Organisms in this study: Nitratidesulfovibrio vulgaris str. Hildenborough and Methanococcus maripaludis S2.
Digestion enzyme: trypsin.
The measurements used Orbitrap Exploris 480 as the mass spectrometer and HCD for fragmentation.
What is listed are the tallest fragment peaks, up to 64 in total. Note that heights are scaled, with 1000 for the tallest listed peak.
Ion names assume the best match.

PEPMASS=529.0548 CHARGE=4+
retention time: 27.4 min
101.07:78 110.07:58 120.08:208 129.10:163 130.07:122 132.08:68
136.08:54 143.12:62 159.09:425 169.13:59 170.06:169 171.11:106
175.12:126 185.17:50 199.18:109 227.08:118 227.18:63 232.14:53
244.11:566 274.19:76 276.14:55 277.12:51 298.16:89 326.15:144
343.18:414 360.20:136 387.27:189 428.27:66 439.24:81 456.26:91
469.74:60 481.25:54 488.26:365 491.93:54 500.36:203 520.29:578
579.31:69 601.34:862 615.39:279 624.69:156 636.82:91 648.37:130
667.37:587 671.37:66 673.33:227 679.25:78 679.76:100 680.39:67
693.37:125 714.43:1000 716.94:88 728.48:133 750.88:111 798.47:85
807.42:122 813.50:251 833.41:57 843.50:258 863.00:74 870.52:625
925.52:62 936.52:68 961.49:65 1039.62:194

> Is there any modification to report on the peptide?
None to report.

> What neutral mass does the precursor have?
Computed: 2112.190 Da. Method: (m/z − 1.00728) × 4.

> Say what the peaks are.
175.12 -> y1 +R, 274.19 -> y2 +V, 387.27 -> y3 +L, 500.36 -> y4 +I, 615.39 -> y5 +D, 728.48 -> y6 +I, 843.50 -> y7 +D, 1039.62 -> y9 +PV, 716.94 -> y12²⁺ +HKK, 798.47 -> y13²⁺ +Y, 863.00 -> y14²⁺ +E, 936.52 -> y15²⁺ +F, 624.69 -> y15³⁺, 648.37 -> y16³⁺ +A, 667.37 -> y17³⁺ +G, 171.11 -> b2 +LG, 693.37 -> b12²⁺, 807.42 -> b14²⁺ +ID, 143.12 -> a2, 276.14 -> internal GAF, 110.07 -> imm(H), 120.08 -> imm(F), 136.08 -> imm(Y)

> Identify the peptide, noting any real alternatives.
{"LGAFEYHKKPVDIDILVR": "99%"}

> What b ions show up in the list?
b2, b12 and b14.

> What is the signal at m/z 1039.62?
Peak at m/z 1039.62, assigned y9: the last 9 residues (PVDIDILVR), charge 1+.

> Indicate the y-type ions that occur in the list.
y1, y2, y3, y4, y5, y6, y7, y9, y12, y13, y14, y15, y16 and y17.

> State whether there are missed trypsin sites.
The missed-cleavage count is 1, with no cut after K8.